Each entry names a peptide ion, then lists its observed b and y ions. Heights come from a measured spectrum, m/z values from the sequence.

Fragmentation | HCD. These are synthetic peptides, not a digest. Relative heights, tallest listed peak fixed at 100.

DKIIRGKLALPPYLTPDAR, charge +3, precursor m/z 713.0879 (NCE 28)
175.119/5.1 (y1)
244.129/2.2 (b2)
246.156/28.1 (y2)
357.213/2.0 (b3)
458.236/2.8 (y4)
462.803/1.9 (b8++)
466.745/5.8 (y8++)
498.322/3.2 (b9++)
515.272/100.0 (y9++)
554.864/29.1 (b10++)
559.283/4.2 (y5)
603.390/21.2 (b11++)
651.916/2.0 (b12++)
672.367/4.5 (y6)
733.448/4.2 (b13++)
789.990/3.6 (b14++)
835.431/4.5 (y7)
840.514/3.4 (b15++)
932.484/24.0 (y8)
946.554/8.8 (b17++)
947.567/3.8 (y17++)
995.636/3.0 (b9)
1029.536/19.3 (y9)
1108.720/32.6 (b10)

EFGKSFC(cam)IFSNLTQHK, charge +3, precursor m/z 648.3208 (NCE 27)
147.113/17.4 (y1)
277.118/9.2 (b2)
284.172/23.8 (y2)
313.685/4.1 (y5++)
370.706/7.9 (y6++)
412.230/8.5 (y3)
414.222/23.9 (y7++)
428.687/10.7 (b7++)
462.235/5.7 (b4)
485.229/4.3 (b8++)
487.756/31.8 (y8++)
513.278/50.3 (y4)
544.298/6.3 (y9++)
549.267/1.6 (b5)
558.763/2.4 (b9++)
602.279/1.9 (b10++)
624.314/6.8 (y10++)
626.362/25.3 (y5)
659.300/2.7 (b11++)
696.335/5.0 (b6)
697.848/4.5 (y11++)
715.842/5.1 (b12++)
740.405/42.7 (y6)
741.364/15.4 (y12++)
766.366/2.9 (b13++)
805.411/2.3 (y13++)
827.437/100.0 (y7)
833.922/48.1 (y14++)
856.366/28.6 (b7)
898.925/5.0 (b15++)
907.456/6.2 (y15++)
969.450/27.1 (b8)
974.505/60.2 (y8)
1087.589/7.1 (y9)
1116.518/3.3 (b9)
1247.620/2.2 (y10)

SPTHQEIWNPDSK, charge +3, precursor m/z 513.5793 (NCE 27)
147.113/9.1 (y1)
185.092/12.2 (b2)
223.616/16.6 (y4++)
234.145/50.0 (y2)
276.132/6.2 (b5++)
340.654/24.9 (b6++)
349.172/11.6 (y3)
373.677/16.7 (y6++)
397.196/12.1 (b7++)
430.219/5.1 (y7++)
446.225/100.0 (y4)
490.235/24.6 (b8++)
547.257/11.3 (b9++)
560.267/59.7 (y5)
627.299/6.1 (y10++)
677.823/26.6 (y11++)
680.300/74.8 (b6)
726.349/9.3 (y12++)
746.347/73.8 (y6)
793.384/66.9 (b7)
859.431/8.2 (y7)
979.463/8.8 (b8)

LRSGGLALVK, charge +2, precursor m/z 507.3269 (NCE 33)
147.113/48.7 (y1)
246.181/29.2 (y2)
270.192/2.4 (b2)
292.679/1.2 (b6++)
328.198/8.6 (b7++)
357.224/0.6 (b3)
359.265/4.9 (y3)
384.740/4.1 (b8++)
414.246/0.3 (b4)
430.302/2.2 (y4)
434.274/0.5 (b9++)
450.785/1.2 (y9++)
471.267/1.5 (b5)
584.352/13.6 (b6)
600.408/0.5 (y6)
655.389/85.2 (b7)
657.429/0.9 (y7)
744.461/5.6 (y8)
768.473/100.0 (b8)
867.541/30.7 (b9)

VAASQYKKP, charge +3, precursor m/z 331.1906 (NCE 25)
116.071/100.0 (y1)
171.113/43.4 (b2)
375.711/34.4 (y6++)
411.229/53.8 (y7++)
446.748/83.8 (y8++)
750.414/57.9 (y6)